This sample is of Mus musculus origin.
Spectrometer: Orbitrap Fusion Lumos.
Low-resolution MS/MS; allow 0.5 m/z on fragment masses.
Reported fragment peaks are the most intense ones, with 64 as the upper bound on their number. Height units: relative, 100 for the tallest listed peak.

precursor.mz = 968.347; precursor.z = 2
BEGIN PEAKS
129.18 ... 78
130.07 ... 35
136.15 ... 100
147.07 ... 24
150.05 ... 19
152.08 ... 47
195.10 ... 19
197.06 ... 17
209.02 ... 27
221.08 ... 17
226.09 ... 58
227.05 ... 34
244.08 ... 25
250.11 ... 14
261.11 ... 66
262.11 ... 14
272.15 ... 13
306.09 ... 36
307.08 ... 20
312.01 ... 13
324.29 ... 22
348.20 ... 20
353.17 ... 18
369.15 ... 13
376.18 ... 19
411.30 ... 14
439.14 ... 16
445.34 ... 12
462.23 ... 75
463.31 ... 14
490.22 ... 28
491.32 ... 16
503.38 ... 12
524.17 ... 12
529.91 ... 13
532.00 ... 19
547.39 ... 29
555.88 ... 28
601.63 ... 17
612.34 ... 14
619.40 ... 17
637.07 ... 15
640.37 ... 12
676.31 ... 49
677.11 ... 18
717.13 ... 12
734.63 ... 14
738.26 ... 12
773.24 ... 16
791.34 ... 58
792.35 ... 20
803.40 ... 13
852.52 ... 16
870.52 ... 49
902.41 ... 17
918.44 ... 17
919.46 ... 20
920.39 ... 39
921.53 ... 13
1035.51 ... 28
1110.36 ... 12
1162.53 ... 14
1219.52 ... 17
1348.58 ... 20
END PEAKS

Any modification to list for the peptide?
Yes. Reportable: cyclisation to pyroglutamate on the N-terminus and phosphorylation on S10.

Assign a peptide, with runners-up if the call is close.
[Gln->pyro-Glu]-QLQHGEDEDS[Phospho]DNEDNK
Estimated confidence: secure, 99%

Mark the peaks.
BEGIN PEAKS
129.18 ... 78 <y1-H2O>
130.07 ... 35 <unassigned>
136.15 ... 100 <unassigned>
147.07 ... 24 <y1>
150.05 ... 19 <unassigned>
152.08 ... 47 <unassigned>
195.10 ... 19 <unassigned>
197.06 ... 17 <a2>
209.02 ... 27 <unassigned>
221.08 ... 17 <unassigned>
226.09 ... 58 <unassigned>
227.05 ... 34 <unassigned>
244.08 ... 25 <unassigned>
250.11 ... 14 <unassigned>
261.11 ... 66 <y2>
262.11 ... 14 <unassigned>
272.15 ... 13 <unassigned>
306.09 ... 36 <unassigned>
307.08 ... 20 <unassigned>
312.01 ... 13 <unassigned>
324.29 ... 22 <unassigned>
348.20 ... 20 <unassigned>
353.17 ... 18 <b3>
369.15 ... 13 <unassigned>
376.18 ... 19 <y3>
411.30 ... 14 <unassigned>
439.14 ... 16 <unassigned>
445.34 ... 12 <unassigned>
462.23 ... 75 <a4>
463.31 ... 14 <unassigned>
490.22 ... 28 <b4>
491.32 ... 16 <unassigned>
503.38 ... 12 <unassigned>
524.17 ... 12 <y9-H3PO4++>
529.91 ... 13 <unassigned>
532.00 ... 19 <unassigned>
547.39 ... 29 <b5>
555.88 ... 28 <unassigned>
601.63 ... 17 <unassigned>
612.34 ... 14 <unassigned>
619.40 ... 17 <y5>
637.07 ... 15 <unassigned>
640.37 ... 12 <unassigned>
676.31 ... 49 <b6>
677.11 ... 18 <unassigned>
717.13 ... 12 <unassigned>
734.63 ... 14 <unassigned>
738.26 ... 12 <unassigned>
773.24 ... 16 <b7-H2O>
791.34 ... 58 <b7>
792.35 ... 20 <b7 M+1>
803.40 ... 13 <y7-H3PO4>
852.52 ... 16 <unassigned>
870.52 ... 49 <unassigned>
902.41 ... 17 <b8-H2O>
918.44 ... 17 <y8-H3PO4>
919.46 ... 20 <prec-H3PO4++>
920.39 ... 39 <b8>
921.53 ... 13 <b8 M+1>
1035.51 ... 28 <b9>
1110.36 ... 12 <unassigned>
1162.53 ... 14 <unassigned>
1219.52 ... 17 <b11-H3PO4>
1348.58 ... 20 <y12-H3PO4>
END PEAKS

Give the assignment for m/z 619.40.
m/z 619.40 is due to y5, that is, the last 5 residues (NEDNK), charge 1+.